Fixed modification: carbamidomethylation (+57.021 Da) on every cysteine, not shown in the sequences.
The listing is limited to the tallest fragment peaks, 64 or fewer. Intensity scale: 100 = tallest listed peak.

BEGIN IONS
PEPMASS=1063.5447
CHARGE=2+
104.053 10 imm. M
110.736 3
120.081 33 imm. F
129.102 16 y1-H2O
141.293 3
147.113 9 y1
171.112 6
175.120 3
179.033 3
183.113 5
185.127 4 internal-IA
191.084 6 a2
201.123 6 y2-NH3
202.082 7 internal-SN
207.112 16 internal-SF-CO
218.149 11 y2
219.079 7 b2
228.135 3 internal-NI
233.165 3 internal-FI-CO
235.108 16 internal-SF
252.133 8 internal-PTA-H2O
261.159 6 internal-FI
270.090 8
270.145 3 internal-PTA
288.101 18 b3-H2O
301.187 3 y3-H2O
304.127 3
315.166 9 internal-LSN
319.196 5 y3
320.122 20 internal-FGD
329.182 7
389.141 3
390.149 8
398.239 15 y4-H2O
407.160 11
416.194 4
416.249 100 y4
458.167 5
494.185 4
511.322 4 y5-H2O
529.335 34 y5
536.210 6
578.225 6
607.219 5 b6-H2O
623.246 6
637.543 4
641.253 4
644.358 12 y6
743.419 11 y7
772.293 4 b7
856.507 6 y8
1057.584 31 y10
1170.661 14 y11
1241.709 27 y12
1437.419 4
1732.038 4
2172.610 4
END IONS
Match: MSSFGDFIALSNIVDLPTAK (prob. 0.99)
Modifications: none | Molecular formula: C96H152N22O30S | Monoisotopic mass: 2125.0765 Da | Precursor mass error: -0.8 ppm | Share of listed intensity explained: 81% | Bond coverage: 13 of 19 | Measured neutral mass: 2125.075 Da | Order not shown by the fragments: M1-S2, S3-F7, S11-N12

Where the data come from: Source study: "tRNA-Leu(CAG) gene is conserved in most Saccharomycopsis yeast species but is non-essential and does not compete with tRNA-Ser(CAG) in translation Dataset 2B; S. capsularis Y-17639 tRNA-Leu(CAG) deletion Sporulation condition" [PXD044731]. Origin (species): Saccharomycopsis capsularis. Sample details: strain: NRRL Y-17639; genotype: tRNA-Leu(CAG) deletion; material: cells; treatment: sporulation condition; medium: YM agar; time: 24 days at 25 °C. The peptides result from digestion with trypsin. For these measurements the instrument was Q Exactive. Fragments with a clear isotope pattern were recalculated as singly charged ions.